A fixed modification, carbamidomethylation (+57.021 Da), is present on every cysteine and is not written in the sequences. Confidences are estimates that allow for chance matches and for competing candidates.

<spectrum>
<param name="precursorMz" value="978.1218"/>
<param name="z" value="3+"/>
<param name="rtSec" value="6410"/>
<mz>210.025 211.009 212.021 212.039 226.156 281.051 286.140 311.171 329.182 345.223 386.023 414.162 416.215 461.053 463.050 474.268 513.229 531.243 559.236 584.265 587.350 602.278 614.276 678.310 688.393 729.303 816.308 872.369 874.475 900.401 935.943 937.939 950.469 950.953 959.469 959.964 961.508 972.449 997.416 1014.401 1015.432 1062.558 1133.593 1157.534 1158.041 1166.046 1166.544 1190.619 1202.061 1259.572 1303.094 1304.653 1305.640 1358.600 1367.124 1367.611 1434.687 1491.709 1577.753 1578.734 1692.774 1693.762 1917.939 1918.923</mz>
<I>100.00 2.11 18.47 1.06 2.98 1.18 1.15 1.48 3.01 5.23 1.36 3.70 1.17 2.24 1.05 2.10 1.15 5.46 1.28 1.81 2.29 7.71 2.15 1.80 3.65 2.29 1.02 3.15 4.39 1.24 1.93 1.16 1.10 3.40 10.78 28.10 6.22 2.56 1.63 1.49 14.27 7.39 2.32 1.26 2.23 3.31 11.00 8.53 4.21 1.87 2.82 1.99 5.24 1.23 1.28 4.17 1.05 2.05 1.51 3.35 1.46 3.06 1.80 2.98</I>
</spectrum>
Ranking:
* AKESDAPNSDPKDSGENGATSWTLEGLR - 0.99
Theoretical neutral mass: 2931.3482 Da; Precursor error: -1.6 ppm; Share of listed intensity explained: 36%; Cleavages seen: 19 of 27; Organism: Drosophila melanogaster; Order taken from the database: A1-K2, P7-S9, P11-K12, S14-E16, G26-R28
What each peak is: 345.223 [y3], 474.268 [y4], 587.350 [y5], 688.393 [y6], 874.475 [y7], 961.508 [y8], 1062.558 [y9], 1133.593 [y10], 1190.619 [y11], 1304.653 [y12], 1577.753 [y15], 1692.774 [y16], 1917.939 [y18], 959.469 [y18^2+], 1166.046 [y22^2+], 1367.124 [y26^2+], 329.182 [b3], 416.215 [b4], 531.243 [b5], 602.278 [b6], 900.401 [b9], 1015.432 [b10], 678.310 [b13^2+], 950.469 [y18-18^2+], 950.953 [y18-17^2+], 1157.534 [y22-17^2+], 1358.600 [y26-17^2+], 311.171 [b3-18], 513.229 [b5-18], 584.265 [b6-18], 997.416 [b10-18], 972.449 [precursor-17^3+], 414.162 [PNSD internal], 614.276 [PKDSGE internal], 1158.041 [y22-17^2+ 13C]

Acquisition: The sample is from Drosophila melanogaster. Conditions of this sample: material: whole adult flies; extract: anti-GFP immunoprecipitate. The digesting enzyme was trypsin. The data come from Q Exactive.